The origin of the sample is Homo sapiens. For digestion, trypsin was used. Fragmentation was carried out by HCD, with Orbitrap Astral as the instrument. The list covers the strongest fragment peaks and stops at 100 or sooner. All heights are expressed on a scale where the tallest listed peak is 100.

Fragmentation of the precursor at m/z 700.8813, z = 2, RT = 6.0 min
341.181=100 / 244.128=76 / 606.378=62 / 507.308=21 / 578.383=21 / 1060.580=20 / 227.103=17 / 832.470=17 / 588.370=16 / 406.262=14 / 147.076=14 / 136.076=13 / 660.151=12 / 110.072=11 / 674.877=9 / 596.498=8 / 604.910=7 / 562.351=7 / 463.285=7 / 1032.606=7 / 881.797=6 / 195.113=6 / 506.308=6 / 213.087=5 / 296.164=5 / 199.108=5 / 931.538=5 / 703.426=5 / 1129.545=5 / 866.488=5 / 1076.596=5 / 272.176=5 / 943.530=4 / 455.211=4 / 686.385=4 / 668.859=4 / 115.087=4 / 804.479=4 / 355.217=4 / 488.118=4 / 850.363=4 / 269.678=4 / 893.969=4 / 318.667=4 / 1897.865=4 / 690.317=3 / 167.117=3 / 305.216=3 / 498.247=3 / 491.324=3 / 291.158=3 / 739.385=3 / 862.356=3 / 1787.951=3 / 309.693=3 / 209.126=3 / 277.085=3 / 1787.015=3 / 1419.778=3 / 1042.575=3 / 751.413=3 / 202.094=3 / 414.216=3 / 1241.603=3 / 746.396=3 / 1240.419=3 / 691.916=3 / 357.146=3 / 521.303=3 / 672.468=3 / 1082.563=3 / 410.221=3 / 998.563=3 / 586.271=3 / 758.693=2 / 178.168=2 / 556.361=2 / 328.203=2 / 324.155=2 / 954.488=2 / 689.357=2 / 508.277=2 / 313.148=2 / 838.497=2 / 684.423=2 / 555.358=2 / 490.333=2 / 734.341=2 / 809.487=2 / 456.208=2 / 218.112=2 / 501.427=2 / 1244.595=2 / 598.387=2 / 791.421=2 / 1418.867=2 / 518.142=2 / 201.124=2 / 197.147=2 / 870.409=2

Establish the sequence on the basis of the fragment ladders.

In neutral form, the 2+ precursor at m/z 700.8813 has a mass of 1399.748 Da.

y fragments, read from the C-terminus, starting with one water and one proton (19.018):
y1 147.076: +128.058 = Q
y2 244.128: +97.052 = P
y3 341.181: +97.053 = P
Spacing between the final y ion and MH+: 1059.57 = an unread stretch

b series, read from the N-terminus, starting from a proton (1.007):
b1 406.262: +405.255 = T with the terminal +304.21
b2 507.308: +101.046 = T
b3 606.378: +99.070 = V
b4 703.426: +97.048 = P
b5 832.470: +129.044 = E
b6 931.538: +99.068 = V
b7 1060.580: +129.042 = E
Subtract the last b ion from the whole peptide (MH+, less water): 322.16 = an unread stretch

Peptide match [+304.2071]-TTVPEVEPPQ; calc. mass 1399.752 Da.

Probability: 0.99
Peak assignments:
147.08: y1
167.12: int(PP-CO)
195.11: int(PP)
201.12: int(TV)
227.10: y2-NH3
244.13: y2
324.16: y3-NH3
341.18: y3
406.26: b1
455.21: int(PEVE)
507.31: b2
578.38: a3
588.37: b3-H2O
606.38: b3
703.43: b4
804.48: a5
832.47: b5
931.54: b6
1042.58: b7-H2O
1060.58: b7